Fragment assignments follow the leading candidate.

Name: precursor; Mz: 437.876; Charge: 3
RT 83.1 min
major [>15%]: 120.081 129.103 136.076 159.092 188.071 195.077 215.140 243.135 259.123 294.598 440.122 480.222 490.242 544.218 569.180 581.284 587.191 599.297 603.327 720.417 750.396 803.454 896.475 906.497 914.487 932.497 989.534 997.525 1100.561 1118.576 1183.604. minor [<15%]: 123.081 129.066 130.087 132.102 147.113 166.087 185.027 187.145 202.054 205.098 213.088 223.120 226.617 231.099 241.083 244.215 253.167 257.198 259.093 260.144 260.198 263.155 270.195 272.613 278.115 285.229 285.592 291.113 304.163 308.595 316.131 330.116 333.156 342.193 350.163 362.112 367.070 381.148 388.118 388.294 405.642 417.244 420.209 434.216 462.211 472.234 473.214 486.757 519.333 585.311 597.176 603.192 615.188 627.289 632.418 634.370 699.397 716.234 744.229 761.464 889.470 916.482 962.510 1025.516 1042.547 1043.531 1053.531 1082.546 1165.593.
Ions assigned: {"205.098": "y1 +W", "490.242": "y3 +RE", "603.327": "y4 +L", "750.396": "y5 +F", "906.497": "y6 +R", "1053.531": "y7 +M(ox)", "259.093": "b2 +EE", "316.131": "y2-H2O", "472.234": "y3-H2O", "473.214": "y3-NH3", "585.311": "y4-H2O", "889.470": "y6-NH3", "989.534": "y7-CH4SO", "1118.576": "y8-CH4SO", "241.083": "b2-H2O", "388.118": "b3-H2O", "544.218": "b4-H2O", "272.613": "b4-H2O++", "914.487": "b7-CH4SO", "1043.531": "b8-CH4SO", "231.099": "a2", "120.081": "Imm-F", "159.092": "Imm-W"}
Suggested sequence: EEM(ox)RFLREW
Confidence: confident, 99%
Modifications: oxidation on M3 | Calculated monoisotopic mass: 1310.6078 Da | Share of listed intensity explained: 33% | Bonds covered: 6 of 8 | Order not fixed by the main ion series: R7-E8

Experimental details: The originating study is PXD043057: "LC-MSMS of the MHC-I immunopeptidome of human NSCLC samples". organism=Homo sapiens. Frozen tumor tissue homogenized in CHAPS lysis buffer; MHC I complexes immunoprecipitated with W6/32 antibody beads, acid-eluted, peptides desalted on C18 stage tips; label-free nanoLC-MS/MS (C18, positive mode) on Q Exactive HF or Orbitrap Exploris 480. Sample conditions: material: lung tumor tissue; clinical group: non-small cell lung carcinoma; extract: MHC class I immunoprecipitation (W6/32), eluted peptides. Proteolytic digestion was not part of the sample preparation.